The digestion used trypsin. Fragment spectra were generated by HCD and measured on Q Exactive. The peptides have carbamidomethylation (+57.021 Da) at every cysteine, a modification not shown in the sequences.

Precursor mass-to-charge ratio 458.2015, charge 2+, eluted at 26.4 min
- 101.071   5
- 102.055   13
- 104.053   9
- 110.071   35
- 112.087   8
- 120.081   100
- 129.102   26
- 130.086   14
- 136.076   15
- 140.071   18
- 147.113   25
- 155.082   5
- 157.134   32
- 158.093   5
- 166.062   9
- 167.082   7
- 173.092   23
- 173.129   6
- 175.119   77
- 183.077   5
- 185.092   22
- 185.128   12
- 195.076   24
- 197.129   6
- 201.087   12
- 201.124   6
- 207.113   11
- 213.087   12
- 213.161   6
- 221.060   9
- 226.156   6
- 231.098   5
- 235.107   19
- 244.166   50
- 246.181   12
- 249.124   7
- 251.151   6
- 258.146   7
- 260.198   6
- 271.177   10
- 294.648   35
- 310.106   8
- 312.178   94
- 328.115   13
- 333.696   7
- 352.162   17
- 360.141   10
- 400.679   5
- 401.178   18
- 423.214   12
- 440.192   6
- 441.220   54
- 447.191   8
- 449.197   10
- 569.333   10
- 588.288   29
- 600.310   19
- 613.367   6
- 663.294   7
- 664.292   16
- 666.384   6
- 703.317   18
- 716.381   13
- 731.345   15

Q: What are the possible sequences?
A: (-17.03)-QTDFEHR (99%)

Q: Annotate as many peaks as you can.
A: 175.119 is y1; 312.178 is y2; 441.220 is y3; 588.288 is y4; 294.648 is y4^2+; 703.317 is y5; 352.162 is y5^2+; 213.087 is b2; 328.115 is b3; 158.093 is y1-NH3; 423.214 is y3-H2O; 195.076 is b2-H2O; 310.106 is b3-H2O; 185.092 is a2; 449.197 is p-H2O^2+; 101.071 is immonium Q; 102.055 is immonium E; 110.071 is immonium H; 112.087 is immonium R-NH3; 120.081 is immonium F